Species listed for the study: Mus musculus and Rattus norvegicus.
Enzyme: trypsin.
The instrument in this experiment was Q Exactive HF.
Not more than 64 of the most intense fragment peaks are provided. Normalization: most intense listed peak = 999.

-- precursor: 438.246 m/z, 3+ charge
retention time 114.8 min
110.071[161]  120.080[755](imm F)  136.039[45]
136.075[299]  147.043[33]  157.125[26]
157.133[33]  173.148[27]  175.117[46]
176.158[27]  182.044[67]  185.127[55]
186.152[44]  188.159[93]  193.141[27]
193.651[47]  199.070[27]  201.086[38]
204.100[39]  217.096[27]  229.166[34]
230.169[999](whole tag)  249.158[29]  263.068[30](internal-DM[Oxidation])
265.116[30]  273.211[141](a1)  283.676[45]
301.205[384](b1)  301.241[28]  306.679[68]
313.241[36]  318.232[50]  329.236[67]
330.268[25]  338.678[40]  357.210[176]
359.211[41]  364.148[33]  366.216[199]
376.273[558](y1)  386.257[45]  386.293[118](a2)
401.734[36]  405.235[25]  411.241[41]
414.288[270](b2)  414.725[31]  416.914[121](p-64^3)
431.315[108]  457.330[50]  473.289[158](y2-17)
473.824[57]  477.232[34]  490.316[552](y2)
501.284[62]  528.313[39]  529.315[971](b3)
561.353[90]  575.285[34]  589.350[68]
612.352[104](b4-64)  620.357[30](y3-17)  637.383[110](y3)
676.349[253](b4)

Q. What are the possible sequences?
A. {"[TMT6plex]-AIDM[Oxidation]FNK[TMT6plex]": 0.99}

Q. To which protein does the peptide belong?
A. Mitochondrial import receptor subunit TOM70 (Tomm70, Q9CZW5, Mus musculus), residues 567 to 573 (shared; other genes: 2).